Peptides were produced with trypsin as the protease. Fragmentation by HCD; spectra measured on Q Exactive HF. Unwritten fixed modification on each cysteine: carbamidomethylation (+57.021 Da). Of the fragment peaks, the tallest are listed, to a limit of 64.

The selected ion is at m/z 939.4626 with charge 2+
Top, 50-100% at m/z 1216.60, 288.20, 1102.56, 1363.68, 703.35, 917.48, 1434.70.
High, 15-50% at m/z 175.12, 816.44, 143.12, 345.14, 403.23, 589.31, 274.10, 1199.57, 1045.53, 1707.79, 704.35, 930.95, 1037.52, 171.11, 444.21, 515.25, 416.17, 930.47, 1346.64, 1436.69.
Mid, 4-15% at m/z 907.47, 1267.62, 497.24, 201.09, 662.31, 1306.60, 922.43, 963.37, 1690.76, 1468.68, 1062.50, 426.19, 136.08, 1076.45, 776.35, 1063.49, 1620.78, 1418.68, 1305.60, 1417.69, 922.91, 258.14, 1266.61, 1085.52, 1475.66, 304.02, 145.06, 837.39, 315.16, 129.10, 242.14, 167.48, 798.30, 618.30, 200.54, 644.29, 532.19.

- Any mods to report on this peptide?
  No modifications to list.

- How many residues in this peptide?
  Residue count: 17.

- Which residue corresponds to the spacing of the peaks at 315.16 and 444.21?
  The match is glutamate (E): gap 129.05, residue mass 129.04.

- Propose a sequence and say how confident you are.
  AVSGEAFNGQTLNWDIR (99%)

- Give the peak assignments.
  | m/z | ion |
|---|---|
| 143.12 | a2 |
| 145.06 | SG internal |
| 171.11 | b2 |
| 175.12 | y1 |
| 201.09 | EA internal |
| 258.14 | b3 |
| 274.10 | SGE internal |
| 288.20 | y2 |
| 315.16 | b4 |
| 345.14 | SGEA internal |
| 403.23 | y3 |
| 444.21 | b5 |
| 497.24 | b6-H2O |
| 515.25 | b6 |
| 589.31 | y4 |
| 644.29 | b7-H2O |
| 662.31 | b7 |
| 703.35 | y5 |
| 776.35 | b8 |
| 816.44 | y6 |
| 917.48 | y7 |
| 930.47 | precursor-H2O++ |
| 930.95 | precursor-NH3++ |
| 1045.53 | y8 |
| 1085.52 | y9-NH3 |
| 1102.56 | y9 |
| 1199.57 | y10-NH3 |
| 1216.60 | y10 |
| 1346.64 | y11-NH3 |
| 1363.68 | y11 |
| 1417.69 | y12-NH3 |
| 1434.70 | y12 |
| 1620.78 | y14 |
| 1690.76 | y15-NH3 |
| 1707.79 | y15 |

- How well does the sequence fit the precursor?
  Calculated m/z: 939.4607; error: +2.1 ppm.

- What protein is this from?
  SCP-2 sterol transfer family protein (JAZ07_15750, A0A9E4N4I3, Candidatus Thiodiazotropha), residues 41 to 57.

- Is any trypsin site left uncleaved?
  None present.

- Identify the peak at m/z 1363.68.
  m/z 1363.68 is due to y11, that is, the last 11 residues (FNGQTLNWDIR), charge 1+.